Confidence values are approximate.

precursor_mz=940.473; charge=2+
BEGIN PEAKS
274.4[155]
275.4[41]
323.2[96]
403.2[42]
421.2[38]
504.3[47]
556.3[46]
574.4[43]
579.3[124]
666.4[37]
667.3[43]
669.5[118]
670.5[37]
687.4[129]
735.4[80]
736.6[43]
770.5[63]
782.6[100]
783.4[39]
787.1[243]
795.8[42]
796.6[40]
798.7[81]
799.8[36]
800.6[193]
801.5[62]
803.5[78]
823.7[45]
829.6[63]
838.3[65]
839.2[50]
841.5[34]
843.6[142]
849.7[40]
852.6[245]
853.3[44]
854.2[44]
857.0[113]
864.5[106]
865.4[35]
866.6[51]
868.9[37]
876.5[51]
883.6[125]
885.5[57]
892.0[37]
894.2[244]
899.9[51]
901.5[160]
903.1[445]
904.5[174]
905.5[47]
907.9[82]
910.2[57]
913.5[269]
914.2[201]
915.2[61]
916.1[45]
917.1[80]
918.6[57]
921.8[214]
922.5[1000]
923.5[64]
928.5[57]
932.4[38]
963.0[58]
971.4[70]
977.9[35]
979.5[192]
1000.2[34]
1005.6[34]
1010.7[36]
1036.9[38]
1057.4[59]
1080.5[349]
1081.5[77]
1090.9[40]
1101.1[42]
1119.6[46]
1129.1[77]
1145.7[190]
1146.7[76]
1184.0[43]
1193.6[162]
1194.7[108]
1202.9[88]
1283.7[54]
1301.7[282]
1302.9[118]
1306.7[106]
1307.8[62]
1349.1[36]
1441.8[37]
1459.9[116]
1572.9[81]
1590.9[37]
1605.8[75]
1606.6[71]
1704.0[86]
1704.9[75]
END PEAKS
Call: SILMELLTDEGVGTMITG (0.99)
Modifications: none
Molecular formula: C80H138N18O29S2
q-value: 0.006
Taxon: Chlamydomonas reinhardtii
Neutral mass: 1878.931 Da
Peak annotations: 403.2 y(4)-H2O, 421.2 y(4), 504.3 y(5)-H2O, 556.3 b(5)-H2O, 574.4 b(5), 579.3 y(6), 669.5 b(6)-H2O, 670.5 b(6)-H2O isotope, 687.4 b(6), 735.4 y(8), 736.6 y(8) isotope, 782.6 b(7)-H2O, 800.6 b(7), 801.5 b(7) isotope, 864.5 y(9), 865.4 y(9) isotope, 883.6 b(8)-H2O, 901.5 b(8), 979.5 y(10), 1080.5 y(11), 1081.5 y(11) isotope, 1145.7 b(10), 1146.7 b(10) isotope, 1193.6 y(12), 1194.7 y(12) isotope, 1283.7 b(12)-H2O, 1301.7 b(12), 1302.9 b(12) isotope, 1306.7 y(13), 1307.8 y(13) isotope, 1441.8 b(14)-H2O, 1459.9 b(14), 1572.9 b(15)-H2O, 1590.9 b(15), 1704.0 b(16), 1704.9 b(16) isotope

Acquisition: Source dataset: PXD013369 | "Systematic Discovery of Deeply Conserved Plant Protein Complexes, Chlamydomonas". The analysed material came from Chlamydomonas reinhardtii. Sample details: run type: fraction series; strain: UTEX 2337 (cell wall-less); material: whole cells; extract: nuclear extract (CelLytic PN kit); method: size exclusion fractionation (BioSep-SEC-s4000), Orbitrap Fusion; fraction: 27. Enzyme used for proteolysis: trypsin. Fragment m/z values are accurate only to about 0.5.